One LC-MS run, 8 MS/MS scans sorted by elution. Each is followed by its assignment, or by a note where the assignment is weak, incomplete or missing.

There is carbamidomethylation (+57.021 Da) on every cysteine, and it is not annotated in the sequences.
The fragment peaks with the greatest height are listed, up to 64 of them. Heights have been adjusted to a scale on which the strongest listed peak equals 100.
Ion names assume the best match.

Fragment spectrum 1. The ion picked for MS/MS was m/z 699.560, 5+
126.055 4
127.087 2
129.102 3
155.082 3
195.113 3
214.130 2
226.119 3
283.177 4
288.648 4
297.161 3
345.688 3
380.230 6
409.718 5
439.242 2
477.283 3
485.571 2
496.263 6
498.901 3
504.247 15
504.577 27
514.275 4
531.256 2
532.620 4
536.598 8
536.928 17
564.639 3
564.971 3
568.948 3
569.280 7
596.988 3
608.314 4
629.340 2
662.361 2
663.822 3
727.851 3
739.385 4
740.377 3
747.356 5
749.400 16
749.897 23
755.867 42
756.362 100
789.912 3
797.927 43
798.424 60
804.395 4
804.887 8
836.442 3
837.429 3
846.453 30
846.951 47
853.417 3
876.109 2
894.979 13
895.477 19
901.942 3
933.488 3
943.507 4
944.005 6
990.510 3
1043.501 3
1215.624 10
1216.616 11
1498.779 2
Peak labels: 127.087 [internal GP-CO], 155.082 [internal GP], 195.113 [internal PP], 214.130 [b2], 226.119 [y2-H2O], 283.177 [internal PGK], 288.648 [b6-NH3++], 297.161 [b6++], 345.688 [b7++], 380.230 [internal PPGK], 409.718 [b8++], 439.242 [b4], 477.283 [internal PPPGK], 485.571 [b14+++], 496.263 [b5], 504.577 [b15+++], 514.275 [y5], 531.256 [b11++], 536.928 [b16+++], 564.639 [y17+++], 564.971 [y17+++ isotope], 569.280 [b17+++], 596.988 [y18+++], 608.314 [y12++], 629.340 [y19+++], 663.822 [b13++], 727.851 [b14++], 739.385 [y7], 747.356 [b15-H2O++], 749.400 [y15++], 749.897 [y15++ isotope], 756.362 [b15++], 797.927 [y16++], 798.424 [y16++ isotope], 804.887 [b16++], 836.442 [y8], 846.453 [y17++], 846.951 [y17++ isotope], 853.417 [b17++], 894.979 [y18++], 895.477 [y18++ isotope], 901.942 [b18++], 933.488 [y9], 943.507 [y19++], 944.005 [y19++ isotope], 990.510 [y10], 1043.501 [b11-H2O], 1215.624 [y12]
Candidate sequences:
1) GRPQGPPQQ[+0.9840]GGHQQGPPPPPPGKPQGPPPQGGRPQ: weak
2) GRPQGPPQQGGHQ[+0.9840]QGPPPPPPGKPQGPPPQGGRPQ: weak
3) GRPQGPPQ[+0.9840]QGGHQQGPPPPPPGKPQGPPPQGGRPQ: very weak
Positional isomers that this scan does not fully resolve.

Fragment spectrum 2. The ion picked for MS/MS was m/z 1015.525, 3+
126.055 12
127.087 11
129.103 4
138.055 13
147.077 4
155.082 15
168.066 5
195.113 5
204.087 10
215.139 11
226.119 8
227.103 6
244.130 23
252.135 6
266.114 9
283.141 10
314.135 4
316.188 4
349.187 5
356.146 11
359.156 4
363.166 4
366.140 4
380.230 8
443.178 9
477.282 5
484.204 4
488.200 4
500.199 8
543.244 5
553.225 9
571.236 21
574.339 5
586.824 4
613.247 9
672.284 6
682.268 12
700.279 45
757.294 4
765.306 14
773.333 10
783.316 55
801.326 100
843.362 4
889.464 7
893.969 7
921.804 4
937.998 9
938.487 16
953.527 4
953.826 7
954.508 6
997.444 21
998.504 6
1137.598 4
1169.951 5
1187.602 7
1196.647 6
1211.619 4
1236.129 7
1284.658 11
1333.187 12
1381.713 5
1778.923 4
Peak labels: 147.077 [y1], 226.119 [y2-H2O], 227.103 [y2-NH3], 244.130 [y2], 266.114 [b3-NH3], 283.141 [b3], 314.135 [y3-NH3], 363.166 [b4-NH3], 953.527 [b10], 953.826 [y29+++], 954.508 [b20-NH3++], 1187.602 [y24++], 1236.129 [y25++], 1284.658 [y26++], 1333.187 [y27++], 1381.713 [y28++]
Candidate sequences:
1) QGPPPPPPGKPQGPPPQGGRPQGPPQGQSPQ: strong

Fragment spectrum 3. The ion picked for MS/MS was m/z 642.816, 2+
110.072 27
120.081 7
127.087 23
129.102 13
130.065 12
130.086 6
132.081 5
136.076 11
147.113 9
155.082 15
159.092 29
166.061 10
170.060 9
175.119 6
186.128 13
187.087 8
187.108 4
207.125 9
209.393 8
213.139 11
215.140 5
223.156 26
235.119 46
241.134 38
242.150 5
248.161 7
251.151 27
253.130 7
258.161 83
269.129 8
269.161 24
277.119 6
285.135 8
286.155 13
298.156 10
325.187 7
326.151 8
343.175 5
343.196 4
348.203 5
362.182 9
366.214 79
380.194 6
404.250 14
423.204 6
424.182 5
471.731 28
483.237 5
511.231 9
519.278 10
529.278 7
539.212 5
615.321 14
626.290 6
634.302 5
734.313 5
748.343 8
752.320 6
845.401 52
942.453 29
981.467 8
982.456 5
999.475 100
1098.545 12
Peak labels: 127.087 [internal GP-CO], 129.102 [y1-H2O], 130.086 [y1-NH3], 147.113 [y1], 155.082 [internal GP], 159.092 [imm W], 248.161 [y2], 258.161 [a2], 286.155 [b2], 343.175 [b3], 404.250 [y4], 423.204 [y8++], 424.182 [internal PPND], 471.731 [y9++], 519.278 [y5], 539.212 [internal PPNDN[+0.9840]], 634.302 [y6], 748.343 [y7], 845.401 [y8], 942.453 [y9], 981.467 [y10-H2O], 982.456 [y10-NH3], 999.475 [y10], 1098.545 [y11]
Candidate sequences:
1) WVGPPNDN[+0.9840]GVTK: very strong

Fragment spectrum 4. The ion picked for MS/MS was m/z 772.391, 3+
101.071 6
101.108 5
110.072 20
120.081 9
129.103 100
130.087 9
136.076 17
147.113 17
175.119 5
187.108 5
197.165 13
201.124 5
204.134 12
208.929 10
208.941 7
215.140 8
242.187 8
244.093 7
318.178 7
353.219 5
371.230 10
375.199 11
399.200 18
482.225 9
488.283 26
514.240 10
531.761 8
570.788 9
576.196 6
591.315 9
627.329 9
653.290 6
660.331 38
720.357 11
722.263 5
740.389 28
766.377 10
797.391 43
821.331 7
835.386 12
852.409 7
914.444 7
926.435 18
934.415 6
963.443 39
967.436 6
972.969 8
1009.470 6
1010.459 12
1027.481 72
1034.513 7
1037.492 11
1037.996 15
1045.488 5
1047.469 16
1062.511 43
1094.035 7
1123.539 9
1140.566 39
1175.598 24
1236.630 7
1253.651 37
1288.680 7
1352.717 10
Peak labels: 101.071 [imm Q], 101.108 [a1], 110.072 [imm H], 129.103 [y1-H2O], 130.087 [y1-NH3], 136.076 [imm Y], 147.113 [y1], 187.108 [y2-NH3], 204.134 [y2], 215.140 [internal IT], 242.187 [b2], 244.093 [internal DQ], 318.178 [y3], 353.219 [b3-H2O], 371.230 [b3], 375.199 [y4], 399.200 [y8++], 482.225 [b8++], 488.283 [y5], 514.240 [y10++], 531.761 [b9++], 570.788 [y11++], 591.315 [b5], 627.329 [y12++], 660.331 [y7], 720.357 [b6], 797.391 [y8], 835.386 [b7], 914.444 [b16++], 926.435 [y9], 963.443 [b8], 972.969 [y18++], 1009.470 [y10-H2O], 1010.459 [y10-NH3], 1027.481 [y10], 1034.513 [a9], 1037.492 [y19++], 1037.996 [y19++ isotope], 1045.488 [b9-NH3], 1062.511 [b9], 1094.035 [y20++], 1123.539 [y11-NH3], 1140.566 [y11], 1175.598 [b10], 1236.630 [y12-NH3], 1253.651 [y12], 1288.680 [b11], 1352.717 [y13]
Candidate sequences:
1) KIEGYEDQVLITEHGDLGNGK: very strong

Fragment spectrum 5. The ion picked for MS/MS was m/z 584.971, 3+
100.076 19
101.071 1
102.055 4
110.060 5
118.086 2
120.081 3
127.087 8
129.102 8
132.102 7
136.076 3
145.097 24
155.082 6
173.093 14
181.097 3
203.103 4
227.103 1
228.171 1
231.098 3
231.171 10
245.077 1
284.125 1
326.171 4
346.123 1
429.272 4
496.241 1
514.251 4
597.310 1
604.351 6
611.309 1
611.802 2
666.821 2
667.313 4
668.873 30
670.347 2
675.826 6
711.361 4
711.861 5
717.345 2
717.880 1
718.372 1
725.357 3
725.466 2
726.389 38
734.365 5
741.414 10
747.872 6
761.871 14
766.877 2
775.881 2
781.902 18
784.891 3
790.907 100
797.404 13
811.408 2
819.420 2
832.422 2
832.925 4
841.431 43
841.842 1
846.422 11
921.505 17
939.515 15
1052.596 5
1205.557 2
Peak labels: 101.071 [imm Q], 102.055 [imm E], 132.102 [y1], 136.076 [imm Y], 145.097 [a2], 155.082 [b2-H2O], 173.093 [b2], 203.103 [internal TE-CO], 231.098 [internal TE], 231.171 [y2], 245.077 [internal ED], 284.125 [b3-H2O], 346.123 [internal TED], 604.351 [y9++], 668.873 [y10++], 717.880 [y11-NH3++], 725.466 [y6], 726.389 [y11++], 761.871 [b12++], 781.902 [y12-H2O++], 790.907 [y12++], 811.408 [b13++], 832.422 [y13-H2O++], 832.925 [y13-NH3++], 841.431 [y13++]
Candidate sequences:
1) ATEDEYYRRPLQVL: very strong

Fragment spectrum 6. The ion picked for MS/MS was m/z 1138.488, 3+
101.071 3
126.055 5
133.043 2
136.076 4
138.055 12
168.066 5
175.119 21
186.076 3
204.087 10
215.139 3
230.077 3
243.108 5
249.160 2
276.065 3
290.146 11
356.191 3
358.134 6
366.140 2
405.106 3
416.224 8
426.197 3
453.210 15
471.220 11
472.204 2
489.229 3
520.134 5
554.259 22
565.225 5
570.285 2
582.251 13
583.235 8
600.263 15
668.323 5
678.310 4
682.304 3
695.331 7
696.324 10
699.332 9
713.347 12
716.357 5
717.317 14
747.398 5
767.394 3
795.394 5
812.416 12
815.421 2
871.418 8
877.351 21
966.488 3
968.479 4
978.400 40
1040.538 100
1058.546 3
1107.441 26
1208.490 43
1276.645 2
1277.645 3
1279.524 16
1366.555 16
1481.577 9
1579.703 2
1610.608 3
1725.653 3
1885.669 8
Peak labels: 101.071 [imm Q], 133.043 [imm C(cam)], 136.076 [imm Y], 175.119 [y1], 215.139 [a2], 230.077 [internal DN], 243.108 [internal NQ], 276.065 [internal CD], 290.146 [y2], 356.191 [internal NQI], 358.134 [internal DNQ], 405.106 [internal CDE], 453.210 [y3], 471.220 [internal LDNQ], 472.204 [b4], 520.134 [internal CDED], 554.259 [y4], 582.251 [b5-H2O], 583.235 [b5-NH3], 600.263 [b5], 695.331 [b6-H2O], 696.324 [b6-NH3], 713.347 [b6], 717.317 [y5], 795.394 [b7-NH3], 812.416 [b7], 877.351 [y6], 966.488 [b9-H2O], 978.400 [y7], 1107.441 [y8], 1208.490 [y9], 1279.524 [y10], 1366.555 [y11], 1481.577 [y12], 1725.653 [y14]
Candidate sequences:
1) ELDNQIVTATQSNICDEDSATETCYTYDR at M+1: moderate
2) ELDNQIVTATQSN[+0.9840]ICDEDSATETCYTYDR: very weak

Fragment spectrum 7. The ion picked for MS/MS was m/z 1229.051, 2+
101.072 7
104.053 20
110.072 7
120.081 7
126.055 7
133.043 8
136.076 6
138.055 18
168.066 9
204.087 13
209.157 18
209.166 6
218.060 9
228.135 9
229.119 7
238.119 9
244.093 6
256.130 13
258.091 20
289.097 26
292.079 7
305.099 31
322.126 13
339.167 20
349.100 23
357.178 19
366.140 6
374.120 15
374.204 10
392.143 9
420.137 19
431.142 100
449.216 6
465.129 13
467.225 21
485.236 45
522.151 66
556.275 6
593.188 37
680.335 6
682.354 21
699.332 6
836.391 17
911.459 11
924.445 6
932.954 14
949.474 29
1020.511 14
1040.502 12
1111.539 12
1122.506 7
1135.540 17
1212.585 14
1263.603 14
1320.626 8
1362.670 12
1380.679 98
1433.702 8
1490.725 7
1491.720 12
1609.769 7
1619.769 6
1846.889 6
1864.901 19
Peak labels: 101.072 [imm Q], 104.053 [imm M], 110.072 [imm H], 133.043 [imm C(cam)], 218.060 [internal CG], 228.135 [y2-H2O], 229.119 [y2-NH3], 238.119 [internal APS-H2O], 244.093 [internal DQ], 256.130 [internal APS], 289.097 [internal CGA], 292.079 [internal MC], 305.099 [b2], 349.100 [internal MCG], 357.178 [internal PSAT], 420.137 [internal MCGA], 465.129 [b3], 485.236 [internal PSATQ], 522.151 [b4], 593.188 [b5], 682.354 [y6], 911.459 [y8], 924.445 [y18-NH3++], 932.954 [y18++], 1040.502 [y9], 1111.539 [y10], 1212.585 [y11], 1362.670 [y13-H2O], 1380.679 [y13], 1490.725 [y14-H2O], 1491.720 [y14-NH3], 1609.769 [y15], 1846.889 [y18-H2O], 1864.901 [y18]
Candidate sequences:
1) [+42.0106]-MMCGAPSATQPATAETQHIADQV: very strong

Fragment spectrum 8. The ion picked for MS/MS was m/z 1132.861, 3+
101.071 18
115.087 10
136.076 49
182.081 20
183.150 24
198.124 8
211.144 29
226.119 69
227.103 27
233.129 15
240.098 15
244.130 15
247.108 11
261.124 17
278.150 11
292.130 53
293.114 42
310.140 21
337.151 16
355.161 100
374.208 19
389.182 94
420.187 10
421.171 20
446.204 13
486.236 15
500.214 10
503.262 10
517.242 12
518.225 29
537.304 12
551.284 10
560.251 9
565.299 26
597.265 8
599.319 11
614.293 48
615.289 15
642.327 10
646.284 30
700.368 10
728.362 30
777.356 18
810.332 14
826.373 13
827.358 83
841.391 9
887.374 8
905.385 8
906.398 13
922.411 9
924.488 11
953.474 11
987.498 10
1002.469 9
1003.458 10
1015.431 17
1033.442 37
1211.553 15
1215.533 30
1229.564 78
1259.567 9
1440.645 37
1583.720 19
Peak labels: 101.071 [imm Q], 136.076 [imm Y], 182.081 [y1], 292.130 [y2-H2O], 293.114 [y2-NH3], 310.140 [y2], 337.151 [internal PEQ-H2O], 355.161 [internal PEQ], 374.208 [internal PLY], 389.182 [internal PYQ], 420.187 [y3-H2O], 421.171 [y3-NH3], 446.204 [internal GPYQ], 486.236 [internal PYQP], 517.242 [internal QPYQ], 518.225 [internal YQPQ[+0.9840]], 551.284 [internal PVPEQ], 565.299 [internal PEQPL], 599.319 [internal PLYPQ], 614.293 [internal PQPYQ], 646.284 [internal PQ[+0.9840]YQQ], 728.362 [internal PEQPLY], 810.332 [y6-NH3], 827.358 [y6], 887.374 [b8-H2O], 905.385 [b8], 1015.431 [b9-H2O], 1033.442 [b9], 1211.553 [b11-H2O], 1215.533 [y9], 1229.564 [b11], 1440.645 [y11], 1583.720 [b14]
Candidate sequences:
1) FGYGYGPYQPVPEQPLYPQPYQPQ[+0.9840]YQQY: moderate
2) FGYGYGPYQPVPEQPLYPQPYQPQYQ[+0.9840]QY: very weak
Positional isomers that this scan does not fully resolve.

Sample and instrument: organism=Homo sapiens. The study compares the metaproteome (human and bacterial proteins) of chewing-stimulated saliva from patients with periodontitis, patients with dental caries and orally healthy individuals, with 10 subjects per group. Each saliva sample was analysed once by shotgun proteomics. Recorded for this sample: material: stimulated saliva; extract: LysC and trypsin digest; method: nano-LC C18 reversed phase, Q Exactive HF, top12 DDA HCD. Ion dissociation was performed by HCD.